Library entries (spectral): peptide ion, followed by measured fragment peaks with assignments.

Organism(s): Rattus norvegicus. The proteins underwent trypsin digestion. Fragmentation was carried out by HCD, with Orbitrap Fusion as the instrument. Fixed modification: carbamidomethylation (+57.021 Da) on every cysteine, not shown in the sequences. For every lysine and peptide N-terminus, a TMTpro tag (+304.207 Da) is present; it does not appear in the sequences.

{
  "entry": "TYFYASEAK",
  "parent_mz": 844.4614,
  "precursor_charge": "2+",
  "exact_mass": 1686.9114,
  "msms": [
  {"mz": 173.50, "intensity": 19},
  {"mz": 173.50, "intensity": 14},
  {"mz": 175.12, "intensity": 16},
  {"mz": 230.17, "intensity": 78},
  {"mz": 232.18, "intensity": 13},
  {"mz": 233.18, "intensity": 23},
  {"mz": 248.19, "intensity": 14},
  {"mz": 305.21, "intensity": 88, "annotation": "tag ion"},
  {"mz": 378.27, "intensity": 15, "annotation": "a1"},
  {"mz": 388.29, "intensity": 40},
  {"mz": 392.25, "intensity": 13},
  {"mz": 406.26, "intensity": 86, "annotation": "b1"},
  {"mz": 434.26, "intensity": 17},
  {"mz": 451.32, "intensity": 100, "annotation": "y1"},
  {"mz": 522.36, "intensity": 37, "annotation": "y2"},
  {"mz": 541.33, "intensity": 16, "annotation": "a2"},
  {"mz": 550.39, "intensity": 15},
  {"mz": 569.33, "intensity": 42, "annotation": "b2"},
  {"mz": 594.27, "intensity": 14},
  {"mz": 649.46, "intensity": 16},
  {"mz": 651.40, "intensity": 23, "annotation": "y3"},
  {"mz": 681.37, "intensity": 16},
  {"mz": 688.40, "intensity": 24, "annotation": "a3"},
  {"mz": 716.39, "intensity": 59, "annotation": "b3"},
  {"mz": 738.43, "intensity": 52, "annotation": "y4"},
  {"mz": 783.40, "intensity": 84},
  {"mz": 809.47, "intensity": 40, "annotation": "y5"},
  {"mz": 812.39, "intensity": 16},
  {"mz": 851.46, "intensity": 13, "annotation": "a4"},
  {"mz": 879.46, "intensity": 43, "annotation": "b4"},
  {"mz": 950.49, "intensity": 36, "annotation": "b5"},
  {"mz": 972.53, "intensity": 26, "annotation": "y6"},
  {"mz": 1037.53, "intensity": 19, "annotation": "b6"},
  {"mz": 1040.56, "intensity": 13},
  {"mz": 1119.60, "intensity": 15, "annotation": "y7"},
  {"mz": 1166.57, "intensity": 18, "annotation": "b7"},
  {"mz": 1237.61, "intensity": 14, "annotation": "b8"},
  {"mz": 1528.78, "intensity": 14},
  {"mz": 1530.80, "intensity": 16},
  {"mz": 1532.80, "intensity": 51}
]
}
Assignment confidence: very strong